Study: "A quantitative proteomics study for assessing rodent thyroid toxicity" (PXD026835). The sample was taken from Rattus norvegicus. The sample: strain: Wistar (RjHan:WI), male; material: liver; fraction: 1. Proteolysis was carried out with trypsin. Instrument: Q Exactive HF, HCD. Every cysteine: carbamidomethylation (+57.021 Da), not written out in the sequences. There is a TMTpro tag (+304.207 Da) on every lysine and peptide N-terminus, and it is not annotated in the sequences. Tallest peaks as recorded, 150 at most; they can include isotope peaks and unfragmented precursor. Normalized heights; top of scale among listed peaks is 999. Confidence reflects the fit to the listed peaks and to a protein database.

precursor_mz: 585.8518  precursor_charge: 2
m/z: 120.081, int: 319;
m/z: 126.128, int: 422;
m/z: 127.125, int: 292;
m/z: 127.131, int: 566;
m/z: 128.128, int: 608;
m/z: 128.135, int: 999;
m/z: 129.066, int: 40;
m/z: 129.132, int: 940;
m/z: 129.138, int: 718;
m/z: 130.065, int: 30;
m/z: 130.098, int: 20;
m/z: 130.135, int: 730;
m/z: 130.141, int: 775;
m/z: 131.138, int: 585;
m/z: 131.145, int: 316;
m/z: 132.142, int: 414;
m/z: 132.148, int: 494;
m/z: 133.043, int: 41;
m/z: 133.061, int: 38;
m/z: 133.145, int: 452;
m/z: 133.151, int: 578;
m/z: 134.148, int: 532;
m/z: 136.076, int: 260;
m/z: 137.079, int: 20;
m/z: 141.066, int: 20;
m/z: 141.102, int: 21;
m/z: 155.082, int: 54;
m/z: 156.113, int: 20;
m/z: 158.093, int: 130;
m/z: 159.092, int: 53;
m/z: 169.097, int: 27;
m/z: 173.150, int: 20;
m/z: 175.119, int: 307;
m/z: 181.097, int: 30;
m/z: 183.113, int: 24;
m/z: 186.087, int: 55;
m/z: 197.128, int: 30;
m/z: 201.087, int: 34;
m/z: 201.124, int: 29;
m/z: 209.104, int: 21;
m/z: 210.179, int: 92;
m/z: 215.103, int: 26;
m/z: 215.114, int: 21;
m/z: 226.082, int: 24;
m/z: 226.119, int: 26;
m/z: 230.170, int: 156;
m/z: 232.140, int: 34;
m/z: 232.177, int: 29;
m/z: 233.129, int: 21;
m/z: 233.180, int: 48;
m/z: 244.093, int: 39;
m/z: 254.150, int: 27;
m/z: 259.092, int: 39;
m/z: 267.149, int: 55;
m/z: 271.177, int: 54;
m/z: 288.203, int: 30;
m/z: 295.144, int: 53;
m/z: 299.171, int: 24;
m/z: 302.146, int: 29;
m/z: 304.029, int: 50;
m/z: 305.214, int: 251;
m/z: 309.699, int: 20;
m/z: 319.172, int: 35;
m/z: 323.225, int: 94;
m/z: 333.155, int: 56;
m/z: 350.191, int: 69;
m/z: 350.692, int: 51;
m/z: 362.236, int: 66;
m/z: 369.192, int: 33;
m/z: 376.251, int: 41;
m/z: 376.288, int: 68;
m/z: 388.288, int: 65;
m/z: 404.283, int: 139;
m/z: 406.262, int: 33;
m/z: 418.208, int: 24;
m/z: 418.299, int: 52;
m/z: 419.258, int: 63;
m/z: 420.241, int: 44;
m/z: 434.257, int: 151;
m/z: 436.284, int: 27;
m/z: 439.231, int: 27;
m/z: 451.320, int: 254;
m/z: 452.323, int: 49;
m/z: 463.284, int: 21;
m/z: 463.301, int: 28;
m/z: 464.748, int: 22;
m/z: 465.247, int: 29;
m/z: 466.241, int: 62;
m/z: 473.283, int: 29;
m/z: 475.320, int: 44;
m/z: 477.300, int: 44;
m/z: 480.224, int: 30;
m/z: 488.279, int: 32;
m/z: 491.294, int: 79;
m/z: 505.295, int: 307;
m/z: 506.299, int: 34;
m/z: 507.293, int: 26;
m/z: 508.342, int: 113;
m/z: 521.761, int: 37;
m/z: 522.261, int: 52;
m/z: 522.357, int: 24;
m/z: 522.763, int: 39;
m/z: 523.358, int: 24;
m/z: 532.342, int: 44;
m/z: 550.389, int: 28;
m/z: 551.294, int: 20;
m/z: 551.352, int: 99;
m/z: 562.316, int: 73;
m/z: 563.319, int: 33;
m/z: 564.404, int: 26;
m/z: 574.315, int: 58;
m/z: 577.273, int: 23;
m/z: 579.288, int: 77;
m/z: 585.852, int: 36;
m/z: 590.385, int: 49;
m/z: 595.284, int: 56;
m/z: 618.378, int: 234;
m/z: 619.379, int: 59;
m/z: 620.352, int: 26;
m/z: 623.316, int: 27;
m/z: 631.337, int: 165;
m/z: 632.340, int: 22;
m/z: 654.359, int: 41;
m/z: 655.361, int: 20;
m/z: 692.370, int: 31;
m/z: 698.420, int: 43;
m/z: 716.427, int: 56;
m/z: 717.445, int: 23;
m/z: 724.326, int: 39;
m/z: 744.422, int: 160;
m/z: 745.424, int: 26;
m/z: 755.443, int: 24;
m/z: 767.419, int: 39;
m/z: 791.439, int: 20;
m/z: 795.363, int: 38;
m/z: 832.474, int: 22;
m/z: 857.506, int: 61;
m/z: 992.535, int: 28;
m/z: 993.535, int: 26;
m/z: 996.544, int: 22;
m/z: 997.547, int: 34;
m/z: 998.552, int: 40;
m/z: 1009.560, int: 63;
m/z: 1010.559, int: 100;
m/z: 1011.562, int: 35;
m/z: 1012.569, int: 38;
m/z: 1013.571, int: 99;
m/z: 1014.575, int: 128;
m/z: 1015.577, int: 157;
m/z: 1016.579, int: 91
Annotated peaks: 175.119 -> y1 +R; 288.203 -> y2 +L; 473.283 -> y4 +GQ; 620.352 -> y5 +F; 767.419 -> y6 +F; 404.283 -> b1 +V; 551.352 -> b2 +F; 698.420 -> b3 +F; 755.443 -> b4 +G; 158.093 -> y1-NH3; 271.177 -> y2-NH3; 376.288 -> a1; 523.358 -> a2; 585.852 -> p²⁺; 120.081 -> imm F; 305.214 -> tag ion; 126.128 -> tag reporter; 127.125 -> tag reporter; 127.131 -> tag reporter; 128.128 -> tag reporter; 128.135 -> tag reporter; 129.132 -> tag reporter; 129.138 -> tag reporter; 130.135 -> tag reporter; 130.141 -> tag reporter; 131.138 -> tag reporter; 131.145 -> tag reporter; 132.142 -> tag reporter; 132.148 -> tag reporter; 133.145 -> tag reporter; 133.151 -> tag reporter; 134.148 -> tag reporter
Ranked matches: {"VFFGQLR": "almost certain"}
Modifications: only the fixed ones | Elemental formula: C50[13C]7H88N12[15N]2O12 | Monoisotopic mass: 1169.6882 Da | Precursor mass error: +0.7 ppm | Explained intensity: 63% | Cleavages seen: 6 of 6 | Neutral mass: 1169.689 Da